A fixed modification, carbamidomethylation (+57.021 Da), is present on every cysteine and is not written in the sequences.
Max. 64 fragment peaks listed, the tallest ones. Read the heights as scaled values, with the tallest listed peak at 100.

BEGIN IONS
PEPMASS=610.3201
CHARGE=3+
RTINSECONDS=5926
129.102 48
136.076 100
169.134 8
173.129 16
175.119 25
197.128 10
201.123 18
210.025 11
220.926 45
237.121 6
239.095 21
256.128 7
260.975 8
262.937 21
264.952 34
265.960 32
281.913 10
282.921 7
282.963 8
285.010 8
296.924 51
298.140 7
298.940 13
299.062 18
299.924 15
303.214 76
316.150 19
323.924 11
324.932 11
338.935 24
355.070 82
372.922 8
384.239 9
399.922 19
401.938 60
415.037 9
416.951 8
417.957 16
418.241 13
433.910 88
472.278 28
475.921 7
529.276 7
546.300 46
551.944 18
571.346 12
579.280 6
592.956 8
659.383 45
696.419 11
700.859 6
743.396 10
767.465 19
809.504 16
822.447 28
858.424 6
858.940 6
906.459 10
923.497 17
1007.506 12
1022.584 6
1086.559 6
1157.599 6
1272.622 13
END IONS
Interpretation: LSDLKDAYTYLQDKR
Estimated probability: 99%
Alternative assignments: n/a
Theoretical neutral mass: 1827.9367 Da; Precursor error: +1.0 ppm; Intensity explained: 36%; Protein's organism: Leishmania tarentolae; Observed mass: 1827.938 Da
Identified fragments: 136.076: imm(Y), 173.129: a2+, 175.119: y1+, 201.123: b2+, 298.140: b3-H2O+, 303.214: y2+, 316.150: b3+, 418.241: y3+, 529.276: y4-NH3+, 546.300: y4+, 659.383: y5+, 700.859: y11++, 743.396: b7+, 822.447: y6+, 906.459: b8+, 923.497: y7+, 1007.506: b9+, 1086.559: y8+, 1157.599: y9+, 1272.622: y10+

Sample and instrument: Species in the dataset: Leishmania tarentolae and Trypanosoma cruzi cruzi. Cleavage enzyme: trypsin. Tandem mass spectra were obtained on Q Exactive by means of HCD fragmentation.